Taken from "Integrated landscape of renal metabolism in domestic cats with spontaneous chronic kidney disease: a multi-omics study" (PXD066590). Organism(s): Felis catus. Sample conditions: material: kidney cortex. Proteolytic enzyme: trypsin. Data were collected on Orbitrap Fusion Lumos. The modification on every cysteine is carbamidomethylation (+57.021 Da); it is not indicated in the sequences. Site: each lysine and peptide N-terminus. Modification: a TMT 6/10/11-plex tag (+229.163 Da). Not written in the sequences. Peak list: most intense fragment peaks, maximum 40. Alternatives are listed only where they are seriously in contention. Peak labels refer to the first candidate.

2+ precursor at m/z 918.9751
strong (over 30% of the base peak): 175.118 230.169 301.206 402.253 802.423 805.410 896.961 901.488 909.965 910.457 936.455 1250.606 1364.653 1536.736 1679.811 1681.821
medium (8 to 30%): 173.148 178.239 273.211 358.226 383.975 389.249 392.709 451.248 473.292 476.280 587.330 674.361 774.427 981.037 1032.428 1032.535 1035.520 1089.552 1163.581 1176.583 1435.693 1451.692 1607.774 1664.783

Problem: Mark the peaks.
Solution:
175.118,y1 +R
389.249,y3 +TL
476.280,y4 +S
805.410,y8
936.455,y9 +M
1035.520,y10 +V
1163.581,y11 +Q
1250.606,y12 +S
1364.653,y13 +N
1435.693,y14 +A
1536.736,y15 +T
301.206,b1 +A
402.253,b2 +T
473.292,b3 +A
587.330,b4 +N
674.361,b5 +S
802.423,b6 +Q
901.488,b7 +V
1032.535,b8 +M
1089.552,b9 +G
1176.583,b10 +S
273.211,a1
774.427,a6
909.965,prec-H2O++
910.457,prec-NH3++
230.169,whole tag

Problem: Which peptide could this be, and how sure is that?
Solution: ATANSQVMGSANSTLR (prob. 0.99)